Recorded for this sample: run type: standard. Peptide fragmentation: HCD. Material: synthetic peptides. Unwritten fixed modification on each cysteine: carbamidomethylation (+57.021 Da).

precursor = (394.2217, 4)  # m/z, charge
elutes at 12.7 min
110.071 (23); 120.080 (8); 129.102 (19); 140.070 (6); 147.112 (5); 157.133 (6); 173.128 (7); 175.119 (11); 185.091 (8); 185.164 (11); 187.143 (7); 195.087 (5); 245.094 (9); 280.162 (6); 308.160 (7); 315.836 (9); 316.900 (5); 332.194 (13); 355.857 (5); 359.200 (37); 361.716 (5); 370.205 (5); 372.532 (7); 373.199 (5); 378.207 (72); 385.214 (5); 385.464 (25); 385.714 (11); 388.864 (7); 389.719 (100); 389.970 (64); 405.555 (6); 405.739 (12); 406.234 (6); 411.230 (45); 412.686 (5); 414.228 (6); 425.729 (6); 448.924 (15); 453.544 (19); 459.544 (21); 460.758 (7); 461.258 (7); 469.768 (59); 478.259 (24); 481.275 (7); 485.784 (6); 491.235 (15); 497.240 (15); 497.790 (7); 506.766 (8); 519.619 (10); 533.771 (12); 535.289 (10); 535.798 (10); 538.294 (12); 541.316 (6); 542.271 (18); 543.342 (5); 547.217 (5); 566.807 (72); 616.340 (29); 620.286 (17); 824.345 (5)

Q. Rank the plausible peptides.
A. {"QTLVGHQQRIHTR": "very strong"}

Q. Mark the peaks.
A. 110.071: immonium H, 175.119: y1+, 195.087: internal GH, 359.200: y8+++, 378.207: y9+++, 389.719: precursor-H2O++++, 389.970: precursor-H2O++++ 13C, 405.739: y6++, 411.230: y10+++, 448.924: y11+++, 460.758: y7-H2O++, 461.258: y7-NH3++, 469.768: y7++, 481.275: b5-H2O+, 538.294: y8++, 566.807: y9++, 616.340: y10++

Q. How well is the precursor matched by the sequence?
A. With a calculated m/z of 394.2222, the error comes to -1.3 ppm.

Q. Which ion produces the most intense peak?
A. m/z 389.719 is precursor-H2O++++: the whole peptide after loss of water.